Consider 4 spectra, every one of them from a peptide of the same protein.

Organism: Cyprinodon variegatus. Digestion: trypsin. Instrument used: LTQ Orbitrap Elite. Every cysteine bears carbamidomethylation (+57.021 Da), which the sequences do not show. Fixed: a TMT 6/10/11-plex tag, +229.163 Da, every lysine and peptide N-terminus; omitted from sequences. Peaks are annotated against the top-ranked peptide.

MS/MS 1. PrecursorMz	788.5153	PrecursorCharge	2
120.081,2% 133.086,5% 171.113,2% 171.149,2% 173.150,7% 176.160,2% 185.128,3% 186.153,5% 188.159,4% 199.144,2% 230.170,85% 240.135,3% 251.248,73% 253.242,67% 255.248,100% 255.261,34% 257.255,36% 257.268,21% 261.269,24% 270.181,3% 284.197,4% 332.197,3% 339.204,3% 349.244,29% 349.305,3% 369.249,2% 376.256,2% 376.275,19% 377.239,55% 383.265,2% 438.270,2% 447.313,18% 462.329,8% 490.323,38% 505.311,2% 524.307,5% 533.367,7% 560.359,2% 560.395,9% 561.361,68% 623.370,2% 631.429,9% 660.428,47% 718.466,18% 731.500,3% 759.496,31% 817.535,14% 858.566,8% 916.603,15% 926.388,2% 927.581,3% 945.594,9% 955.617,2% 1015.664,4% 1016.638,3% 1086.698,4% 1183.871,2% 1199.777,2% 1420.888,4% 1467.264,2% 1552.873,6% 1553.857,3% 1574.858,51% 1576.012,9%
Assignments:
mz,ion
376.275,y1
447.313,y2
560.395,y3
631.429,y4
718.466,y5
817.535,y6
916.603,y7
1015.664,y8
1086.698,y9
377.239,b1
490.323,b2
561.361,b3
660.428,b4
759.496,b5
858.566,b6
945.594,b7
1016.638,b8
927.581,b7-H2O
349.244,a1
462.329,a2
533.367,a3
731.500,a5
171.113,internal AV
171.149,internal VV-CO
185.128,internal LA
199.144,internal VV
270.181,internal AVV
284.197,internal LAV
369.249,internal AVVV
383.265,internal LAVV
120.081,F immonium
230.170,intact tag
Sequence: FLAVVVSALAK
Match confidence: high, 99%

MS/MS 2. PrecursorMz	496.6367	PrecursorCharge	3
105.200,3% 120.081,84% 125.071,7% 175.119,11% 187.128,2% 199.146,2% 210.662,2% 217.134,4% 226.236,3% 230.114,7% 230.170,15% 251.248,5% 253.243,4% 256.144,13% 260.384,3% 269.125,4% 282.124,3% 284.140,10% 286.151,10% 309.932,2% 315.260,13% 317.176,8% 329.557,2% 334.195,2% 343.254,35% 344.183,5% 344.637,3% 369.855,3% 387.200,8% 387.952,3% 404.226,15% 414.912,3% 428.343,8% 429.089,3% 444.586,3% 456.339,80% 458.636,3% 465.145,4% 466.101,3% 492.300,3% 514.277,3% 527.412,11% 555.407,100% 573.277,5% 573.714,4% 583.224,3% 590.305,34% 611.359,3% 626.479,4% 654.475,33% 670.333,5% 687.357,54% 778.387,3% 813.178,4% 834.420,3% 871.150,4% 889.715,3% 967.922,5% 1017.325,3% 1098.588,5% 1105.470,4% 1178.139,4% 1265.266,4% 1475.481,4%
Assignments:
mz,ion
175.119,y1
404.226,y3
590.305,y4
687.357,y5
344.183,y5^2
834.420,y6
343.254,b1
456.339,b2
555.407,b3
654.475,b4
286.151,y2-NH3
387.200,y3-NH3
573.277,y4-NH3
670.333,y5-NH3
315.260,a1
428.343,a2
527.412,a3
626.479,a4
230.114,internal TQ
256.144,internal PW-CO
284.140,internal PW
120.081,F immonium
230.170,intact tag
Sequence: LLVVFPWTQR
Match confidence: high, 99%

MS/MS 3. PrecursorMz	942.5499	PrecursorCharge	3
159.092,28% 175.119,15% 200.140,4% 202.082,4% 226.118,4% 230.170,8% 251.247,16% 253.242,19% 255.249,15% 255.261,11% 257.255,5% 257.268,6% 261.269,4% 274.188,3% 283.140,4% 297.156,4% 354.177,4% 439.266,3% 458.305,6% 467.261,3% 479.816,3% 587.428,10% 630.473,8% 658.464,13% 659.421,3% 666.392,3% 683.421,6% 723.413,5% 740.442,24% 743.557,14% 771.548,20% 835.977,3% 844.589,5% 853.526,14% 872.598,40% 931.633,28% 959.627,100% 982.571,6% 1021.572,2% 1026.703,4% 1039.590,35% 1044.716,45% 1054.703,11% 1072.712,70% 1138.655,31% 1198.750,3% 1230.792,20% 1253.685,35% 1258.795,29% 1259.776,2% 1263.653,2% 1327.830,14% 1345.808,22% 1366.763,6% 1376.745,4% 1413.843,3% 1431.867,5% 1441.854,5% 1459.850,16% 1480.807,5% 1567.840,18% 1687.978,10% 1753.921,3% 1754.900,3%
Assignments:
mz,ion
175.119,y1
274.188,y2
458.305,y4
683.421,y6
740.442,y7
853.526,y8
982.571,y9
1039.590,y10
1138.655,y11
1253.685,y12
1366.763,y13
1480.807,y14
1567.840,y15
1753.921,y16
587.428,b1
658.464,b2
771.548,b3
872.598,b4
959.627,b5
1072.712,b6
1258.795,b7
1687.978,b11
666.392,y6-NH3
723.413,y7-NH3
1021.572,y10-H2O
1054.703,b6-H2O
1441.854,b9-H2O
835.977,b11-NH3^2
630.473,a2
743.557,a3
931.633,a5
1044.716,a6
1230.792,a7
202.082,internal SN
226.118,internal PQ
283.140,internal GPQ
297.156,internal PQA
354.177,internal GPQA
159.092,W immonium
230.170,intact tag
Sequence: KAITSLWSNIDVGEIGPQALVR
Match confidence: high, 99%

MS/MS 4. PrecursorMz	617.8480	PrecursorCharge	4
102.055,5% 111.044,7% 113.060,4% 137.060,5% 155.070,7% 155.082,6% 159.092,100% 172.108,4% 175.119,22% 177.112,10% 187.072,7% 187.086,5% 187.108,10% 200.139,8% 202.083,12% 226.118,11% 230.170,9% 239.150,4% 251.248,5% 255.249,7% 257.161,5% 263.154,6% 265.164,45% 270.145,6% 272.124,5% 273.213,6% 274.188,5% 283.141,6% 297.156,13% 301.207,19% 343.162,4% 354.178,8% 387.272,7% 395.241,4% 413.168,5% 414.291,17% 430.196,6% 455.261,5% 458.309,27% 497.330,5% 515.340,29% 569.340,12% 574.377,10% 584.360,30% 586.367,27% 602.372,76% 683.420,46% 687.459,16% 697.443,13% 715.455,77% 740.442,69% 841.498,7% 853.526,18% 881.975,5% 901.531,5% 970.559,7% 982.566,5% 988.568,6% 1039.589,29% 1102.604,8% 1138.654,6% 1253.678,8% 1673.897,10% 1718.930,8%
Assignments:
mz,ion
175.119,y1
274.188,y2
387.272,y3
458.309,y4
586.367,y5
683.420,y6
740.442,y7
853.526,y8
982.566,y9
1039.589,y10
1138.654,y11
1253.678,y12
301.207,b1
414.291,b2
515.340,b3
602.372,b4
715.455,b5
901.531,b6
988.568,b7
1102.604,b8
257.161,y2-NH3
569.340,y5-NH3
497.330,b3-H2O
584.360,b4-H2O
697.443,b5-H2O
970.559,b7-H2O
273.213,a1
574.377,a4
687.459,a5
155.082,internal GP
187.072,internal GE
202.083,internal SN
226.118,internal PQ
272.124,internal DVG
283.141,internal GPQ
297.156,internal PQA
343.162,internal NID
354.178,internal GPQA
430.196,internal SNID
102.055,E immonium
159.092,W immonium
230.170,intact tag
Sequence: AITSLWSNIDVGEIGPQALVR
Match confidence: high, 99%

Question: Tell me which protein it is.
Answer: Hemoglobin subunit epsilon 1 (A0A3Q2D152).

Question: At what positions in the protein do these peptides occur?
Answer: KAITSLWSNIDVGEIGPQALVR (10-31), AITSLWSNIDVGEIGPQALVR (11-31), LLVVFPWTQR (32-41), FLAVVVSALAK (135-145).

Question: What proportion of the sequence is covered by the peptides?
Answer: 43 of 148 residues; coverage 29%.